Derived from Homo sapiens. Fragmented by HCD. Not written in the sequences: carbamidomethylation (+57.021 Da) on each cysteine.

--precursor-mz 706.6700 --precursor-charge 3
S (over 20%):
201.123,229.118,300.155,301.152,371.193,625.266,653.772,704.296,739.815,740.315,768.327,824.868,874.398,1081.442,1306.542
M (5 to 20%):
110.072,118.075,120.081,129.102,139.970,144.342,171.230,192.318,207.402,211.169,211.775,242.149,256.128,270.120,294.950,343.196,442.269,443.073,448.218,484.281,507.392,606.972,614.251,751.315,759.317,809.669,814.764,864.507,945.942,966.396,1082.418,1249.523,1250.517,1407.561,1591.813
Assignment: VEAAVLGATGPADSQHESQHGG, 0.90
Formula: C87H136N28O34
Calculated mass: 2116.9774 Da
Precursor error: +5.1 ppm
Intensity explained: 74%
Observed mass: 2116.988 Da
Order taken from the database: V1-E2, P11-A12, S14-Q15, E17-Q19, H20-G22
Peak identities: [(768.327, "y16 2+"), (371.193, "b4"), (653.772, "y13 2+"), (229.118, "b2"), (824.868, "y17 2+"), (300.155, "b3"), (704.296, "y14 2+"), (625.266, "y12 2+"), (1306.542, "y13"), (201.123, "a2"), (740.315, "y15 2+ isotope"), (739.815, "y15 2+"), (874.398, "y18 2+"), (1081.442, "y10"), (759.317, "y16-H2O 2+"), (110.072, "immonium H"), (1250.517, "y12 isotope"), (270.120, "y3"), (751.315, "y7"), (614.251, "y6"), (966.396, "y9"), (1249.523, "y12"), (343.196, "a4"), (242.149, "int. AAV"), (256.128, "int. TGP")]